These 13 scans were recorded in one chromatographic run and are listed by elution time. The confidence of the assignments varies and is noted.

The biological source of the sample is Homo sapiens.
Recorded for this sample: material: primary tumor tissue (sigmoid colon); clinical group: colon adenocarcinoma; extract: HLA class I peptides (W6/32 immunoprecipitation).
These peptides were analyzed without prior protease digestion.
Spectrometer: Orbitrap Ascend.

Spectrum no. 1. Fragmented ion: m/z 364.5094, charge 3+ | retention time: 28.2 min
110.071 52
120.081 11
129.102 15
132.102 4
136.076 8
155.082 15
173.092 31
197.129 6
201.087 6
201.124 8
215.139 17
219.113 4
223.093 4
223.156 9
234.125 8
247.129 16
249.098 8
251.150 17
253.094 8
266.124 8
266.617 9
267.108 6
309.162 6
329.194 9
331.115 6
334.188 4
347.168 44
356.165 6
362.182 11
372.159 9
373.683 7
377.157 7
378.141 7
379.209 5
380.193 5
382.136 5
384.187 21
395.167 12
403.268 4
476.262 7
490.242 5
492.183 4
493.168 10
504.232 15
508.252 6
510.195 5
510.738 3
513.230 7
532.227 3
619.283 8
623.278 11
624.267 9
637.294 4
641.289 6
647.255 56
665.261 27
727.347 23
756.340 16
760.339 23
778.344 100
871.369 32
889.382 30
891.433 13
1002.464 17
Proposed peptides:
- AELHQEHDL | 99%
Explained intensity: 43%
Source protein: CCR4-NOT transcription complex subunit 1 (CNOT1, A5YKK6)
Location: 1267-1275
Fragment annotation:
  778.34 y6
  110.07 immonium H
  173.09 a2
  760.34 y6-18
  384.19 y3
  1002.46 y8-18
  247.13 y2
  891.43 y7
  395.17 int(HQE)
  623.28 y5-18
  362.18 int(ELH-18)
  624.27 y5-17
  377.16 int(HQE-18)
  513.23 y4
  201.09 b2
  641.29 y5
  508.25 int(ELHQ)
  380.19 int(ELH)
  382.14 int(EHD)
  510.20 int(QEHD)
  379.21 int(LHQ)
  132.10 y1
  510.74 y8^2
  532.23 int(HQEH)

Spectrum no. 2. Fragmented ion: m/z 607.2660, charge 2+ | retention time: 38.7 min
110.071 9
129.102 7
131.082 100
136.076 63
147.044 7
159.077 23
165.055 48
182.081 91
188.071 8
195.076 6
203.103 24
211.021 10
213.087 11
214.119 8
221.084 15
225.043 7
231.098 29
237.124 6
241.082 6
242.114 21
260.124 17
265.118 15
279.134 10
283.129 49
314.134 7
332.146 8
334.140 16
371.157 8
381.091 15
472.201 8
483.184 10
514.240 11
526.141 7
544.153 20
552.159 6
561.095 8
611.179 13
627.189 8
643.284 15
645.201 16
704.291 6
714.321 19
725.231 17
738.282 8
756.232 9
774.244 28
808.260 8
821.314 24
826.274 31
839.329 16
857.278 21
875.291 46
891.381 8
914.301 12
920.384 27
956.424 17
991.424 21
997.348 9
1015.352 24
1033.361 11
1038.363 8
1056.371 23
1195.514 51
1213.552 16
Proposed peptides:
- QENQAETHAW | 90%
Explained intensity: 11%
Source protein: C-X-C chemokine receptor type 5 (CXCR5, P32302)
Location: 206-215
Fragment annotation:
  920.38 b8-18
  991.42 b9-18
  714.32 y6
  956.42 y8
  643.28 y5
  514.24 y4
  483.18 b4-17
  110.07 immonium H
  241.08 b2-17

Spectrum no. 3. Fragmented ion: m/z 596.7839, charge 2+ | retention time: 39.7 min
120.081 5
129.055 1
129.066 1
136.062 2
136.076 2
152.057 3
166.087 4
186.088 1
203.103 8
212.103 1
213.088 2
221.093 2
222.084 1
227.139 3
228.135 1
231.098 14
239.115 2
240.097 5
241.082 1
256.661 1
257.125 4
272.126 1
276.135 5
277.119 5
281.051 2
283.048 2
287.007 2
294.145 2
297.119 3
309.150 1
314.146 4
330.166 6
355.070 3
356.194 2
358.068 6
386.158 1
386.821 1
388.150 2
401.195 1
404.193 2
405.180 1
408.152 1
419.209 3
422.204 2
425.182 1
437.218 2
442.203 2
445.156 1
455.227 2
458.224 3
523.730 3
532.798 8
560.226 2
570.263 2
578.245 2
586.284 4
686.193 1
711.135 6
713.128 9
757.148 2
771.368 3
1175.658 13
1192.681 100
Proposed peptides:
- TEVQQGQQQF | 99%
Explained intensity: 26%
Source protein: Nuclear transcription factor Y subunit gamma (NFYC, Q13952)
Location: 299-308
Fragment annotation:
  231.10 b2
  203.10 a2
  330.17 b3
  120.08 immonium F
  277.12 y2-17
  276.14 y2-18
  166.09 y1
  314.15 int(QQG)
  586.28 b5
  458.22 b4
  771.37 b7
  294.15 y2
  356.19 int(VQQ)
  442.20 int(QQGQ)
  213.09 b2-18
  422.20 y3
  404.19 y3-18
  405.18 y3-17

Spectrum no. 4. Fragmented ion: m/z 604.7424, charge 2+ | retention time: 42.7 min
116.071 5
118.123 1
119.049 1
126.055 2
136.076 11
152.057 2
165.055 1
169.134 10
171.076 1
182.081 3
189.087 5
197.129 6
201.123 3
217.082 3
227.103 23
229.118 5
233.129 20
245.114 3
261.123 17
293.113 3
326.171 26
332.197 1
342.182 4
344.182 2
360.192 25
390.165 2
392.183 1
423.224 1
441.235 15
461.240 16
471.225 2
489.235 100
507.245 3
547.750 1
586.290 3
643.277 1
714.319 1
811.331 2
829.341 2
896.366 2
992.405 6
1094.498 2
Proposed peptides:
- SEYDAKSDMY | 90%
Explained intensity: 11%
Source protein: Eukaryotic translation initiation factor 2-alpha kinase 1 (EIF2AK1, Q9BQI3)
Location: 505-514
Fragment annotation:
  136.08 immonium Y
  992.41 y8
  189.09 a2
  217.08 b2
  182.08 y1
  896.37 b8
  829.34 y7
  811.33 y7-18
  714.32 y6
  643.28 y5

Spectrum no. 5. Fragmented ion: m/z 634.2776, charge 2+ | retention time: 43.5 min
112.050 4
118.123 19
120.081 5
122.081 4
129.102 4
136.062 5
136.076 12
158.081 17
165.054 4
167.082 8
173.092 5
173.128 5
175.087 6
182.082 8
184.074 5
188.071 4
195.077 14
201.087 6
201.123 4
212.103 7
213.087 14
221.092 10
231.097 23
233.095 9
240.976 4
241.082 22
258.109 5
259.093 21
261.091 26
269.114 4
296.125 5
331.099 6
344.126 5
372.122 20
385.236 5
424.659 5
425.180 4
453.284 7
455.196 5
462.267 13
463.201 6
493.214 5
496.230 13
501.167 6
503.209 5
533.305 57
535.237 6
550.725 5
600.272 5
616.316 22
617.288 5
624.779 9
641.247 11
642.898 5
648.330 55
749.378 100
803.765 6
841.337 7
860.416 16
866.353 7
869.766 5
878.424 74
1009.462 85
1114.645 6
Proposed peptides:
- EEMETDARSSL | 99%
Explained intensity: 62%
Source protein: Splicing factor 3B subunit 2 (SF3B2, Q13435)
Location: 294-304
Fragment annotation:
  749.38 y7
  1009.46 y9
  878.42 y8
  533.31 y5
  648.33 y6
  261.09 int(EM)
  231.10 a2
  241.08 b2-18
  259.09 b2
  372.12 b3-18
  860.42 y8-18
  496.23 y9-18^2
  462.27 y4
  233.10 int(EM-28)
  501.17 b4-18
  201.12 y2-18

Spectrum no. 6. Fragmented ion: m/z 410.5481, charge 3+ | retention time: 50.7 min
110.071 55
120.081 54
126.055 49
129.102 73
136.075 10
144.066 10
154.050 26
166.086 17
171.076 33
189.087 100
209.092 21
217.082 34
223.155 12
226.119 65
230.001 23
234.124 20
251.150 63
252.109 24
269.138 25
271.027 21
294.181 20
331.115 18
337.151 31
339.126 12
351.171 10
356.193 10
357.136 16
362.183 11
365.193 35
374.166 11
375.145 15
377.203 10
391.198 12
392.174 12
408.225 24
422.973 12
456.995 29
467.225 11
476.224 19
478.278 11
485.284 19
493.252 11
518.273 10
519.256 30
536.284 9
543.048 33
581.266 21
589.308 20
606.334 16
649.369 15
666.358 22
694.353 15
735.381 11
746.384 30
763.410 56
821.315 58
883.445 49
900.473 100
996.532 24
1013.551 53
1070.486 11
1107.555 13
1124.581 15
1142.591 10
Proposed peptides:
- SEIHNLQNKF | 99%
Explained intensity: 56%
Source protein: CDK5 regulatory subunit-associated protein 2 (CDK5RAP2, Q96SN8)
Location: 1225-1234
Fragment annotation:
  900.47 y7
  189.09 a2
  251.15 int(IH)
  763.41 y6
  110.07 immonium H
  120.08 immonium F
  1013.55 y8
  883.45 y7-17
  365.19 int(IHN)
  217.08 b2
  746.38 y6-17
  519.26 y4-17
  252.11 int(HN)
  996.53 y8-17
  408.23 y3
  666.36 a6
  581.27 b5
  294.18 y2
  166.09 y1
  649.37 y5
  694.35 b6
  1124.58 y9-18
  223.16 int(IH-28)
  391.20 y3-17
  478.28 int(IHNL)
  493.25 int(HNLQ)
  467.23 b4
  356.19 int(NLQ)
  518.27 y4-18
  1142.59 y9
  536.28 y4

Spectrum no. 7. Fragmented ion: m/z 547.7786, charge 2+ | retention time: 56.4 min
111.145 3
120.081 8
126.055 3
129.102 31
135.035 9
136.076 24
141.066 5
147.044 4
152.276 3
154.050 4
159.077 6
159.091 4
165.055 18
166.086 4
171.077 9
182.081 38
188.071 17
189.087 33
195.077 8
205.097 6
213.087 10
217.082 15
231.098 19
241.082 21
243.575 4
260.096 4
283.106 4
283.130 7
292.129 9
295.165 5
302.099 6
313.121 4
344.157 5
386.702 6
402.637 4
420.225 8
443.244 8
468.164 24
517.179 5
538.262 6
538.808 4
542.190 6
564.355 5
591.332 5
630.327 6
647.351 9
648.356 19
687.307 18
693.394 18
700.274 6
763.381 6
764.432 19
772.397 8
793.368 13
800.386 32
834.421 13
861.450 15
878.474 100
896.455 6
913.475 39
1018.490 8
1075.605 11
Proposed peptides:
- SENAERILY | 99%
Explained intensity: 49%
Source protein: Inositol 1,4,5-trisphosphate-gated calcium channel ITPR1 (ITPR1, Q14643)
Location: 2114-2122
Fragment annotation:
  878.47 y7
  913.48 b8
  182.08 y1
  189.09 a2
  800.39 b7
  136.08 immonium Y
  764.43 y6
  687.31 b6
  693.39 y5
  861.45 y7-17
  217.08 b2
  772.40 a7
  896.46 b8-17
  564.36 y4
  295.17 y2
  344.16 b6^2

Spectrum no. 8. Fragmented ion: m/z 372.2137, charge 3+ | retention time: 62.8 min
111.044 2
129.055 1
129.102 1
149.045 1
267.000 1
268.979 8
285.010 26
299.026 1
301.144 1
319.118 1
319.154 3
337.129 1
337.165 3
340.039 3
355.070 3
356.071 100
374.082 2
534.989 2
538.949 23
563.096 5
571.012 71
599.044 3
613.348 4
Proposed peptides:
- KYLAHLEQL | 60%
Fragment annotation:
  613.35 b5

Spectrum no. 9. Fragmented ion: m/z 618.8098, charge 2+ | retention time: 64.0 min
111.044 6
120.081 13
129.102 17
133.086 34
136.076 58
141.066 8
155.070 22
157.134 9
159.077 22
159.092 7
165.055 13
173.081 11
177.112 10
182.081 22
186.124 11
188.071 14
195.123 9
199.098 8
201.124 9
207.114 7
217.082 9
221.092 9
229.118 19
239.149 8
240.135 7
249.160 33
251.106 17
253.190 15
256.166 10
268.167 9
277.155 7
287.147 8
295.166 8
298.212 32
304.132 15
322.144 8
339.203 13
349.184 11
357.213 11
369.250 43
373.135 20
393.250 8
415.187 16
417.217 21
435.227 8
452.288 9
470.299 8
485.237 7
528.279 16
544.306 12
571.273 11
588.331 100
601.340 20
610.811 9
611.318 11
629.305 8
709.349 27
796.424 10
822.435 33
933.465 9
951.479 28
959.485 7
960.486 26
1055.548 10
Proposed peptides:
- GEVEINDGKLY | 99%
Explained intensity: 25%
Source protein: Single Ig IL-1-related receptor (SIGIRR, Q6IA17)
Location: 155-165
Fragment annotation:
  136.08 immonium Y
  822.44 y7
  951.48 y8
  709.35 y6
  182.08 y1
  159.08 a2
  528.28 b10^2
  415.19 b4
  1055.55 b10
  933.47 y8-18
  295.17 y2
  277.16 y2-18

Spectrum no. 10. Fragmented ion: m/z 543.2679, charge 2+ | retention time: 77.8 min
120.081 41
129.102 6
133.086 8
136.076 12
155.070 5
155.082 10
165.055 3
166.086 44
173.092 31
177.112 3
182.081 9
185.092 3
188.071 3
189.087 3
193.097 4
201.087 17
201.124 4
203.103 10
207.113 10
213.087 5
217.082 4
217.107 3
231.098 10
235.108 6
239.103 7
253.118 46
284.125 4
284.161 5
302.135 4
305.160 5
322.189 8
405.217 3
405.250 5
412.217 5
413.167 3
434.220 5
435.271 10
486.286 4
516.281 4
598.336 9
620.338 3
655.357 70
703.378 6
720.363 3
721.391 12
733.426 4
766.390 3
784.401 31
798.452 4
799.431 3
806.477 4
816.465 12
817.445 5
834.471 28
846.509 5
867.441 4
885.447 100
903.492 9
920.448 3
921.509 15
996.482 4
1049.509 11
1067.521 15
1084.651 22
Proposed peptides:
- AETEGYLRF | 99%
Explained intensity: 57%
Source protein: Multifunctional procollagen lysine hydroxylase and glycosyltransferase LH3 (PLOD3, O60568)
Location: 47-55
Fragment annotation:
  885.45 y7
  655.36 y5
  166.09 y1
  120.08 immonium F
  173.09 a2
  784.40 y6
  201.09 b2
  136.08 immonium Y
  231.10 int(ET)
  203.10 int(ET-28)
  435.27 y3
  598.34 y4
  322.19 y2
  213.09 int(ET-18)
  434.22 y7-18^2
  305.16 y2-17
  996.48 y8-18
  302.14 b3
  867.44 y7-18
  284.13 b3-18
  413.17 b4-18
  766.39 y6-18
  920.45 b8
Probably mixed in: KYLQSTISF, 2+, precursor 543.80. Ions: y2 253.12, b3 405.25, b5 620.34, b6 721.39, b7 834.47, b8 921.51

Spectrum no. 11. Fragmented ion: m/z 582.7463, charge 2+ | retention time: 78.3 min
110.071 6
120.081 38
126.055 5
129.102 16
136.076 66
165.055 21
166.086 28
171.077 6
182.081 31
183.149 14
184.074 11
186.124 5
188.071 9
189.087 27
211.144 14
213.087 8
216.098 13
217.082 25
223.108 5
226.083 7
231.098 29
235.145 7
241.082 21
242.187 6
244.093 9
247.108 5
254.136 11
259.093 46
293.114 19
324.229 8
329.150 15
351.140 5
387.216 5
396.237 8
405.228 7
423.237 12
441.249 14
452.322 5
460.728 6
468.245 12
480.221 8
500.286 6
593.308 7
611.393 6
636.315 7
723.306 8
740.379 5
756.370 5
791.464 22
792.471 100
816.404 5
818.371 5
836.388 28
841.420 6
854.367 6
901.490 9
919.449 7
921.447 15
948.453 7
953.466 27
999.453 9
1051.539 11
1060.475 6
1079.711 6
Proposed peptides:
- SEVNFNYEY | 90%
Explained intensity: 23%
Source protein: Kinesin-like protein KIF13B (KIF13B, Q9NQT8)
Location: 583-591
Fragment annotation:
  136.08 immonium Y
  120.08 immonium F
  182.08 y1
  189.09 a2
  217.08 b2
  293.11 y2-18
  854.37 b7

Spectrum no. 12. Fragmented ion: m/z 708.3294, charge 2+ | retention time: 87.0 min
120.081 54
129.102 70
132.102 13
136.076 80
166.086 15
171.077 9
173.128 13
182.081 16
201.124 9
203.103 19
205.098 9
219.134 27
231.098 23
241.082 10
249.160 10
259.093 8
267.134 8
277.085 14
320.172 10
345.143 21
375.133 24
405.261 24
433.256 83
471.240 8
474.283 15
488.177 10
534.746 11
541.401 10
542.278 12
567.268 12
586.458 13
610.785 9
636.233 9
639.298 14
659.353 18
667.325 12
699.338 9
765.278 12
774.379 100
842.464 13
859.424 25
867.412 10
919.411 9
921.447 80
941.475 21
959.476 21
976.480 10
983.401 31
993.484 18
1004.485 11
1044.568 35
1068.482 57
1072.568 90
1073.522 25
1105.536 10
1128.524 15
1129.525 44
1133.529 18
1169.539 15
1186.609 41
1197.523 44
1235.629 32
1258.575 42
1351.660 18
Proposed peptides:
- RYLPEDFM(ox)ESL | 99%
Explained intensity: 45%
Source protein: Protein-tyrosine kinase 2-beta (PTK2B, Q14289)
Location: 134-144
Fragment annotation:
  774.38 b6
  433.26 b3
  921.45 b7
  136.08 immonium Y
  1068.48 b8
  120.08 immonium F
  1197.52 b9
  983.40 y8
  219.13 y2
  405.26 a3
  659.35 b5
  1133.53 b9-64
  277.09 int(M(ox)E)
  132.10 y1
  765.28 int(PEDFM(ox)E)
  1004.49 b8-64
  534.75 b8^2
  320.17 b2
  201.12 y2-18
  636.23 int(PEDFM(ox))
Probably mixed in: TEIDGRSISLYY, 2+, precursor 708.85. Ions: y1 182.08, b2 231.10, y2 345.14, b9 959.48, b10 1072.57, y9 1073.52, y10 1186.61, b11 1235.63

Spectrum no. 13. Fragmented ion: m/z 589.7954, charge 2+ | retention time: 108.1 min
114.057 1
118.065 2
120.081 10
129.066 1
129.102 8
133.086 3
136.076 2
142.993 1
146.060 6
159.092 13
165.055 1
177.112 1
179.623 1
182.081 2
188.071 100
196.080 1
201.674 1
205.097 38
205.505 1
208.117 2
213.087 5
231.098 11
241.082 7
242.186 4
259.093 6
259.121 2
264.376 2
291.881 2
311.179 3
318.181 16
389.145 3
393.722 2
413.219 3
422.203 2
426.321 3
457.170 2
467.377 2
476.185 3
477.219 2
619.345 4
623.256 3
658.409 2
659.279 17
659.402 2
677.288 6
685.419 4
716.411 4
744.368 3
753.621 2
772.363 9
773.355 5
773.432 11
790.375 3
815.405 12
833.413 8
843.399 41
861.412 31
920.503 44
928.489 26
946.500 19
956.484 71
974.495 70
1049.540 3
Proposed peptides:
- EEFDRLALW | 99%
Explained intensity: 66%
Source protein: Actin-binding LIM protein 2 (ABLIM2, Q6H8Q1)
Location: 591-599
Fragment annotation:
  956.48 b8-18
  974.50 b8
  920.50 y7
  843.40 b7-18
  205.10 y1
  861.41 b7
  946.50 a8
  659.28 b5-18
  318.18 y2
  159.09 immonium W
  773.43 y6
  231.10 a2
  120.08 immonium F
  772.36 b6-18
  833.41 a7
  241.08 b2-18
  677.29 b5
  259.09 b2
  773.36 b6-17
  1049.54 y8
  790.38 b6
  658.41 y5
  422.20 b7-18^2